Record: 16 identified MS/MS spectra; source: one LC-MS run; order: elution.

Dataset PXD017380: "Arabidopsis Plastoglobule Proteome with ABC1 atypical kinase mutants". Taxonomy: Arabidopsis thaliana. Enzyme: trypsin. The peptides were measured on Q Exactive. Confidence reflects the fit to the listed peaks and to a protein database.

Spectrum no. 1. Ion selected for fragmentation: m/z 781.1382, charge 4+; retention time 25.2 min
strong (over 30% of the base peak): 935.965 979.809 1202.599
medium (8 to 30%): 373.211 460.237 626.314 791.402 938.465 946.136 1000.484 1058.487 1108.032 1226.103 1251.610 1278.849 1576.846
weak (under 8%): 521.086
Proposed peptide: AITEEKHVVDEPANEEKPSESSAALSPEK
Probability: 0.90
Alternatives: none
Mods: none
Monoisotopic mass: 3120.5099 Da
Precursor error: +4.4 ppm
Share of listed intensity explained: 76%
Assignments: 373.211 y3 | 460.237 y4 | 626.314 b11^2+ | 791.402 b7-18 | 935.965 y18^2+ | 946.136 y26^3+ | 979.809 y27^3+ | 1000.484 y19^2+ | 1108.032 b20-18^2+ | 1202.599 y12 | 1251.610 b11

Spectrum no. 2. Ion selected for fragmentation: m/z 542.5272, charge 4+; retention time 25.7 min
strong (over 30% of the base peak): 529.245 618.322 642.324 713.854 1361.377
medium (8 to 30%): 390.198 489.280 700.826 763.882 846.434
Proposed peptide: QREDLVGEKEHDLEVQSR
Probability: 0.90
Alternatives: none
Mods: none
Monoisotopic mass: 2166.0665 Da
Precursor error: +6.1 ppm
Share of listed intensity explained: 77%
Assignments: 489.280 y4 | 529.245 b4 | 618.322 y5 | 642.324 b5 | 713.854 y12^2+ | 846.434 y7

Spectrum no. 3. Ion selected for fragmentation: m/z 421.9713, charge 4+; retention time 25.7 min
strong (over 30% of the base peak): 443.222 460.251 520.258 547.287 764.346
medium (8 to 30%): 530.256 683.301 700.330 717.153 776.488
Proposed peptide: FKDEYKIDVSQNAK
Probability: 0.90
Alternatives: none
Mods: none
Monoisotopic mass: 1683.8468 Da
Precursor error: +5.5 ppm
Share of listed intensity explained: 76%
Assignments: 443.222 y4-17 | 460.251 y4 | 520.258 b8^2+ | 530.256 y5-17 | 547.287 y5 | 683.301 b5

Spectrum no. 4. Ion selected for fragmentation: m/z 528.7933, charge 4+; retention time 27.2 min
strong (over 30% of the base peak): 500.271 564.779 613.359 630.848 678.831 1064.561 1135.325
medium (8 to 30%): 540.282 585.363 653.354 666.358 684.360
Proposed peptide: KEEILPAAPVTTETKVEEK
Probability: 0.90
Alternatives: none
Mods: none
Monoisotopic mass: 2111.1362 Da
Precursor error: +3.7 ppm
Share of listed intensity explained: 53%
Assignments: 500.271 b4 | 585.363 a5 | 613.359 b5 | 630.848 y11^2+ | 666.358 y12^2+ | 1064.561 y9

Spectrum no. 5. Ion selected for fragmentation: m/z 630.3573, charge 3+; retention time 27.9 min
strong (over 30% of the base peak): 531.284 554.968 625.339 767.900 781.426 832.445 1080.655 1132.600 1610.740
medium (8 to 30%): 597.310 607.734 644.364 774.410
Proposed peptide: LLKGEVGPNTVHIPTGEK
Probability: 0.90
Alternatives: none
Mods: none
Monoisotopic mass: 1888.0418 Da
Precursor error: +4.4 ppm
Share of listed intensity explained: 66%
Assignments: 531.284 y5 | 554.968 y16^3+ | 625.339 y12^2+ | 644.364 y6 | 767.900 y15^2+ | 781.426 y7

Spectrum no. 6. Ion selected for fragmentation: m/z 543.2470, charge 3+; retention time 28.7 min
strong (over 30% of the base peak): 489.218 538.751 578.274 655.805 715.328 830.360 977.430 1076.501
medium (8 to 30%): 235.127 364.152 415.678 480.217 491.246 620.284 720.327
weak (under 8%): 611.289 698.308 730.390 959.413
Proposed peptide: STEAYVFDHSNMAR
Probability: 0.99
Alternatives: none
Mods: none
Monoisotopic mass: 1626.7097 Da
Precursor error: +5.8 ppm
Share of listed intensity explained: 96%
Assignments: 364.152 internal-EAY | 415.678 y7^2+ | 480.217 y8-18^2+ | 489.218 y8^2+ | 491.246 y4 | 538.751 y9^2+ | 578.274 y5 | 611.289 y10-18^2+ | 620.284 y10^2+ | 655.805 y11^2+ | 698.308 y6-17 | 715.328 y6 | 720.327 y12^2+ | 830.360 y7 | 959.413 y8-18 | 977.430 y8 | 1076.501 y9

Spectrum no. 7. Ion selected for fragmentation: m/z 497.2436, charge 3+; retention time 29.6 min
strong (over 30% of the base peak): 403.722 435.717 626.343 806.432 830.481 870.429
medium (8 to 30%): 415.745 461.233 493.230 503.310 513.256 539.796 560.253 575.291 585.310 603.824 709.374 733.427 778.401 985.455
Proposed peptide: IYDIDPM(+15.99)LNSHR
Probability: 0.90
Alternatives: none
Mods: oxidation on M7
Monoisotopic mass: 1488.7031 Da
Precursor error: +3.9 ppm
Share of listed intensity explained: 57%
Assignments: 435.717 y7^2+ | 461.233 y8-64^2+ | 493.230 y8^2+ | 513.256 y4 | 626.343 y5 | 709.374 y6-64 | 806.432 y7-64 | 870.429 y7 | 985.455 y8

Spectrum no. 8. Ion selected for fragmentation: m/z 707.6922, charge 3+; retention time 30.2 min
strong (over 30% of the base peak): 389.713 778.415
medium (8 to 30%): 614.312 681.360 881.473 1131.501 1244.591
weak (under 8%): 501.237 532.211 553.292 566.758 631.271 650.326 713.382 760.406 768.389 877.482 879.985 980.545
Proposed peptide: SEM(+15.99)PAVKNEELVPGATFTGK
Probability: 0.90
Alternatives: none
Mods: oxidation on M3
Monoisotopic mass: 2120.0460 Da
Precursor error: +4.1 ppm
Share of listed intensity explained: 78%
Assignments: 389.713 y8^2+ | 532.211 b5 | 631.271 b6 | 681.360 y7 | 760.406 y8-18 | 778.415 y8 | 877.482 y9 | 1131.501 b10 | 1244.591 b11

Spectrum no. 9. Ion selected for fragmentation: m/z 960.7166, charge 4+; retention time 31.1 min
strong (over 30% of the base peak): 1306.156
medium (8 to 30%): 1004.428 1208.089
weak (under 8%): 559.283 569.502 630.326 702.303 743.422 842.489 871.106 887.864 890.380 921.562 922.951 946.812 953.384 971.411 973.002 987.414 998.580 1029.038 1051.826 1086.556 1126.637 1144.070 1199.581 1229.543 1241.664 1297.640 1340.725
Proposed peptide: ASDAKNDSTNPQPVGADDITSDGDKVDQGVVLAQQQR
Probability: 0.90
Alternatives: none
Mods: none
Monoisotopic mass: 3838.8205 Da
Precursor error: +4.4 ppm
Share of listed intensity explained: 93%
Assignments: 630.326 y5 | 702.303 b7 | 743.422 y6 | 842.489 y7 | 871.106 y25^3+ | 890.380 b9 | 987.414 b10-17 | 998.580 y9 | 1004.428 b10 | 1029.038 y19^2+ | 1086.556 y20^2+ | 1126.637 y10 | 1144.070 y21^2+ | 1199.581 y23-17^2+ | 1208.089 y23^2+ | 1229.543 b12 | 1241.664 y11 | 1297.640 y25-17^2+ | 1306.156 y25^2+ | 1340.725 y12

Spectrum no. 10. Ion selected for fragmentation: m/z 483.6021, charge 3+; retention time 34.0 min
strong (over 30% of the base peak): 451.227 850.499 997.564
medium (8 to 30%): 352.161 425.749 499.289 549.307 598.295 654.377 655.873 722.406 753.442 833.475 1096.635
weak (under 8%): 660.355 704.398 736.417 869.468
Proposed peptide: HDVVFPVRFFGK isolated at M+1
Probability: 0.90
Alternatives: none
Mods: none
Monoisotopic mass: 1446.7772 Da
Share of listed intensity explained: 90%
Assignments: 352.161 b3 | 425.749 y7^2+ | 451.227 b4 | 499.289 y8^2+ | 549.307 b9^2+ | 598.295 b5 | 654.377 y5 | 655.873 y11^2+ | 736.417 y6-17 | 753.442 y6 | 833.475 y7-17 | 850.499 y7 | 997.564 y8 | 1096.635 y9

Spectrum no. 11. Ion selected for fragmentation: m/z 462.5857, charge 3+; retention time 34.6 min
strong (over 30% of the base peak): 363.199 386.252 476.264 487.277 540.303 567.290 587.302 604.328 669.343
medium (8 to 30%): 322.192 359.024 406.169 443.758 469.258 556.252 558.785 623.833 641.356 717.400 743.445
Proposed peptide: HAIFAEIQLGMR
Probability: 0.99
Alternatives: none
Mods: none
Monoisotopic mass: 1384.7285 Da
Precursor error: +4.8 ppm
Share of listed intensity explained: 51%
Assignments: 322.192 b3 | 469.258 b4 | 476.264 y4 | 540.303 b5 | 587.302 y5-17 | 604.328 y5 | 669.343 b6 | 717.400 y6

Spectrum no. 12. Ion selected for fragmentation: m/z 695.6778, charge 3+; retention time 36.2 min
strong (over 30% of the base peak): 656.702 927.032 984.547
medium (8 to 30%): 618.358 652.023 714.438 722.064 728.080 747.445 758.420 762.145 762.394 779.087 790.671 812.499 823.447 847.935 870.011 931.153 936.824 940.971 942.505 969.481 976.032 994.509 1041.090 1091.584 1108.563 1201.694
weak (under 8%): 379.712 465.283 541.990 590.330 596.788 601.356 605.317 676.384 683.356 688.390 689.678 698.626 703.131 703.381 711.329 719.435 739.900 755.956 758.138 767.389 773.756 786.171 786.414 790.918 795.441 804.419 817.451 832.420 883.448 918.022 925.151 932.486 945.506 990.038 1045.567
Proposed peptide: FGDASEIEKYLEAEEKAR
Probability: 0.90
Alternatives: none
Mods: none
Monoisotopic mass: 2084.0062 Da
Precursor error: +2.6 ppm
Share of listed intensity explained: 15%
Assignments: 683.356 y11^2+ | 689.678 parent-18^3+ | 703.381 y6 | 739.900 y12^2+ | 804.419 y13^2+ | 832.420 y7 | 847.935 y14^2+ | 883.448 y15^2+ | 940.971 y16^2+ | 945.506 y8 | 969.481 y17^2+ | 1108.563 y9

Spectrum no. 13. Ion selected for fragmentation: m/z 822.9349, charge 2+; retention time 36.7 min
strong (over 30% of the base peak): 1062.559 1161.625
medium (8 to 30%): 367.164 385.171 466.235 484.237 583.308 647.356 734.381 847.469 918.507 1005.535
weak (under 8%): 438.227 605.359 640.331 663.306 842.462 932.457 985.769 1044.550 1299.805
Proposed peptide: (-17.03)-QSVSVVGSAISGNTISR
Probability: 0.99
Alternatives: none
Mods: cyclisation to pyroglutamate on the N-terminus
Monoisotopic mass: 1643.8479 Da
Precursor error: +4.5 ppm
Share of listed intensity explained: 92%
Assignments: 367.164 b4-18 | 385.171 b4 | 466.235 b5-18 | 484.237 b5 | 583.308 b6 | 640.331 b7 | 647.356 y6 | 734.381 y7 | 847.469 y8 | 918.507 y9 | 1005.535 y10 | 1044.550 y11-18 | 1062.559 y11 | 1161.625 y12

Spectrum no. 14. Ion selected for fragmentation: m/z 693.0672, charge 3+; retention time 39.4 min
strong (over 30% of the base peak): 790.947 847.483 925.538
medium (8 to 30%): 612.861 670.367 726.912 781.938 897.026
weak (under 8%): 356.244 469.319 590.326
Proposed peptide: GGIGVIQIDEAALREGLPLR
Probability: 0.90
Alternatives: none
Mods: none
Monoisotopic mass: 2076.1691 Da
Precursor error: +5.1 ppm
Share of listed intensity explained: 96%
Assignments: 612.861 y11^2+ | 670.367 y12^2+ | 726.912 y13^2+ | 781.938 y14-18^2+ | 790.947 y14^2+ | 847.483 y15^2+ | 897.026 y16^2+ | 925.538 y17^2+

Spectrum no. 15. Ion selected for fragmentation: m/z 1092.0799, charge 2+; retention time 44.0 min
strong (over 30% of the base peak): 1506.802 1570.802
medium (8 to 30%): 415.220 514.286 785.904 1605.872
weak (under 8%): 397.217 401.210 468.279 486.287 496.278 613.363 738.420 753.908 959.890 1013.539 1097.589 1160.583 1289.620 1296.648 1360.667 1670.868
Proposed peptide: VVDSLVPLAEM(+15.99)FQYVSTLR
Probability: 0.90
Alternatives: none
Mods: oxidation on M11
Monoisotopic mass: 2182.1344 Da
Precursor error: +5.0 ppm
Share of listed intensity explained: 93%
Assignments: 401.210 b4 | 415.220 internal-VDSL | 496.278 b5-18 | 514.286 b5 | 613.363 b6 | 738.420 y6 | 753.908 y13-64^2+ | 785.904 y13^2+ | 1013.539 y8 | 1160.583 y9 | 1289.620 y10 | 1360.667 y11 | 1506.802 y13-64 | 1570.802 y13 | 1605.872 y14-64

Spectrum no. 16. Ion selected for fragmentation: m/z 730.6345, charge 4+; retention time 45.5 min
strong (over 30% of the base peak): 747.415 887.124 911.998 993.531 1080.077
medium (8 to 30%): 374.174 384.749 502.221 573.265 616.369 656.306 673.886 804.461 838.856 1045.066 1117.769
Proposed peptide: IFPEFQATYSELFDSLEKELSLKGK
Probability: 0.90
Alternatives: none
Mods: none
Monoisotopic mass: 2918.4953 Da
Precursor error: +4.6 ppm
Share of listed intensity explained: 65%
Assignments: 374.174 internal-FPE | 616.369 y11^2+ | 673.886 y12^2+ | 747.415 y13^2+ | 887.124 y23^3+ | 911.998 y16^2+ | 993.531 y17^2+